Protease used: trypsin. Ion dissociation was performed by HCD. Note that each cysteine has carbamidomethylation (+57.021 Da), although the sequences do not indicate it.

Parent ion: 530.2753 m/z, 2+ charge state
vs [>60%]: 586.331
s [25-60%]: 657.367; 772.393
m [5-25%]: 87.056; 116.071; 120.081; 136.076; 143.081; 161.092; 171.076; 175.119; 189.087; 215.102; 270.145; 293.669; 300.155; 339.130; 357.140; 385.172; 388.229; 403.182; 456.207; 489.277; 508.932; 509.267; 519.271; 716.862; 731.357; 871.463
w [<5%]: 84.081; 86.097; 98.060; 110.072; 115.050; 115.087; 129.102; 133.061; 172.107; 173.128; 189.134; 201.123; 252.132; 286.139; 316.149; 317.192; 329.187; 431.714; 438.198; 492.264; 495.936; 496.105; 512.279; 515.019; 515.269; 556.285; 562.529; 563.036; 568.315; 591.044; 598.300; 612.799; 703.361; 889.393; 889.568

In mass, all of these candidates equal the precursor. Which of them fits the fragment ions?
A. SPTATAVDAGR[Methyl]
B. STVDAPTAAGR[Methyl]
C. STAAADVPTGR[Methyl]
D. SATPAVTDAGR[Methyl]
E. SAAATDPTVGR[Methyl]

B, peptide STVDAPTAAGR[Methyl].

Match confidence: almost certain, 99%
Annotation:
115.087 → internal AA-CO
143.081 → internal AA
161.092 → a2
171.076 → b2-H2O
172.107 → y1-NH3
173.128 → internal TV-CO
189.087 → b2
189.134 → y1
201.123 → internal TV
215.102 → internal VD
270.145 → b3-H2O
286.139 → internal VDA
293.669 → y6(2+)
316.149 → internal TVD
317.192 → y3
329.187 → y7(2+)
385.172 → b4-H2O
388.229 → y4
403.182 → b4
456.207 → b5-H2O
489.277 → y5
568.315 → y6-H2O
586.331 → y6
657.367 → y7
772.393 → y8
871.463 → y9